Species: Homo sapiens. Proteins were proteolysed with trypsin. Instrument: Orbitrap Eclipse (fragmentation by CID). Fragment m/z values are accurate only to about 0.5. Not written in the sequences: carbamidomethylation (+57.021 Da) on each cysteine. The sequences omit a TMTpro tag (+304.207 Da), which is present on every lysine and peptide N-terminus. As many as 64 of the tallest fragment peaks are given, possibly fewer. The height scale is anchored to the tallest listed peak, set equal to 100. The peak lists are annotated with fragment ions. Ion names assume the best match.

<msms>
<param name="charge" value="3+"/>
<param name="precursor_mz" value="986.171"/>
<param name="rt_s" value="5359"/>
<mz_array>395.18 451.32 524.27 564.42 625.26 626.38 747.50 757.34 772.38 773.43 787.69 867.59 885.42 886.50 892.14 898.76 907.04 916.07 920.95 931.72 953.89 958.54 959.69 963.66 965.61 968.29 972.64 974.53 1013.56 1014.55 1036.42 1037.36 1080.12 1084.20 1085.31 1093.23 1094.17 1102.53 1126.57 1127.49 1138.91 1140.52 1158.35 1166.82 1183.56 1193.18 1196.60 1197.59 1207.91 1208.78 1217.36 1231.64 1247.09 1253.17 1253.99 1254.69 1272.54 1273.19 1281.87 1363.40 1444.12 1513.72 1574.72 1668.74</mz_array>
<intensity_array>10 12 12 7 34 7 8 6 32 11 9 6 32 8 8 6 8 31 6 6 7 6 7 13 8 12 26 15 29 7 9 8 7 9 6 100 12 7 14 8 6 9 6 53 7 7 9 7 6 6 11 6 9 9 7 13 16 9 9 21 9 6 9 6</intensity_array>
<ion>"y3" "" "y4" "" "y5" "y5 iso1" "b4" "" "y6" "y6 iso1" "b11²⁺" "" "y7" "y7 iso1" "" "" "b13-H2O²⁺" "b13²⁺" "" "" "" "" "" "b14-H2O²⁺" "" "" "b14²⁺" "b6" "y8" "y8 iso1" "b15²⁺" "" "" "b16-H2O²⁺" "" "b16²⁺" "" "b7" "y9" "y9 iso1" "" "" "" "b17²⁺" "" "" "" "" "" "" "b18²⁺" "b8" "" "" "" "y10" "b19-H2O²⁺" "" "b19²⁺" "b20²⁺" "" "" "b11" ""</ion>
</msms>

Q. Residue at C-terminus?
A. R, that is, arginine.

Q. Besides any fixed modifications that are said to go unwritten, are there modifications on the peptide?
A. None.

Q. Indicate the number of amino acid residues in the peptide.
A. It has 22 residues.

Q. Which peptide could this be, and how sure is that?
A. NLSQNIQEDDLQQLQLFTEYGR
Posterior probability: 0.99

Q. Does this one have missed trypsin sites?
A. No, none.

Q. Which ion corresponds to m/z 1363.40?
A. That's b20²⁺ at m/z 1363.40, in other words the first 20 residues (NLSQNIQEDDLQQLQLFTEY), charge 2+.

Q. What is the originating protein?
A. Atlastin-3 (ATL3, Q6DD88), residues 173 to 194.